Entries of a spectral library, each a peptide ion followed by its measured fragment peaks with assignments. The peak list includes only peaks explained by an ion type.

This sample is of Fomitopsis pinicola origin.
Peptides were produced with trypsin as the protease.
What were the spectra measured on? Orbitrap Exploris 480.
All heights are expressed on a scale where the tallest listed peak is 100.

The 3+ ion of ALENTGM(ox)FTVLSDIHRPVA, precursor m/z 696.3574
120.081 26 imm F
157.133 100 a_2
185.129 53 b_2
185.164 15 internal VL-CO
213.159 13 internal VL
226.084 13 internal EN-H2O
244.092 11 internal EN
306.110 11 internal TGM(ox)
442.276 19 y_4
579.340 14 y_5
692.417 19 y_6
830.425 11 y_15^2+
887.440 13 y_16^2+
894.476 58 y_8
1007.555 52 y_9
1106.623 20 y_10
1207.682 24 y_11
P(correct): 0.99

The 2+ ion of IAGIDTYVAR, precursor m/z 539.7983
129.066 8 internal AG
136.076 13 imm Y
143.118 21 internal GI-CO
157.133 48 a_2
171.114 6 internal GI
175.119 24 y_1
185.128 35 b_2
242.150 29 b_3
246.156 8 y_2
508.287 8 y_4
609.336 41 y_5
706.351 7 y_6-H2O
724.365 68 y_6
837.445 10 y_7
894.468 100 y_8
965.507 61 y_9
P(correct): 0.99